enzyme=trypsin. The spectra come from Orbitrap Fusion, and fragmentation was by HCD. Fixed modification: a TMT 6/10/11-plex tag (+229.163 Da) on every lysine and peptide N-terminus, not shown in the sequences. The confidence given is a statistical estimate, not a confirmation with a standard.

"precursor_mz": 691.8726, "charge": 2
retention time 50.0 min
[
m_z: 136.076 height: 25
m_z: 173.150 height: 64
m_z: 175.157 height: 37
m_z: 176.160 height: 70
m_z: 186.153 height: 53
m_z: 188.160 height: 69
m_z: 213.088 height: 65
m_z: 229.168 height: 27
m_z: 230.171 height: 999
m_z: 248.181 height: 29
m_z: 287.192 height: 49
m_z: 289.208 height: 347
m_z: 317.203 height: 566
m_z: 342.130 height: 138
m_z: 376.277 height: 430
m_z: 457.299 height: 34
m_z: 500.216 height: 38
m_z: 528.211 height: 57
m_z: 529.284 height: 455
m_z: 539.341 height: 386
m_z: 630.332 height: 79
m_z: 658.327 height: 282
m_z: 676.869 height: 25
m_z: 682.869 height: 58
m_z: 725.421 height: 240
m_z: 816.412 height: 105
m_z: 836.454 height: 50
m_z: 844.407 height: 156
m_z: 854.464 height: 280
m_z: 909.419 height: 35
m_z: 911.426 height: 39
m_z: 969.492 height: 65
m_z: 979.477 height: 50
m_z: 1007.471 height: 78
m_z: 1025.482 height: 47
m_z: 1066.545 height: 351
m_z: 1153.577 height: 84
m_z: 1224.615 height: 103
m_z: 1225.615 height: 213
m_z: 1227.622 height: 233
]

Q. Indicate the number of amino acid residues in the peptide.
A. 7 residues in total.

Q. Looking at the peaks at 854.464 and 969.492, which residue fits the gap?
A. Between the peaks lies a gap of 115.028, matching aspartate (D), for which the residue mass is 115.027.

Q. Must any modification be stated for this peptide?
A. No reportable modification.

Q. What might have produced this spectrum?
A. SPDEWYK
Probability: 99%

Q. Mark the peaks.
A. {"imm. Y": 136.076, "internal PD": 213.088, "intact tag": 230.171, "a1": 289.208, "b1": 317.203, "internal PDE": 342.130, "y1": 376.277, "internal PDEW": 528.211, "b3": 529.284, "y2": 539.341, "a4": 630.332, "b4": 658.327, "prec-H2O²⁺": 682.869, "y3": 725.421, "a5": 816.412, "y4-H2O": 836.454, "b5": 844.407, "y4": 854.464, "y5": 969.492, "a6": 979.477, "b6": 1007.471, "y6": 1066.545}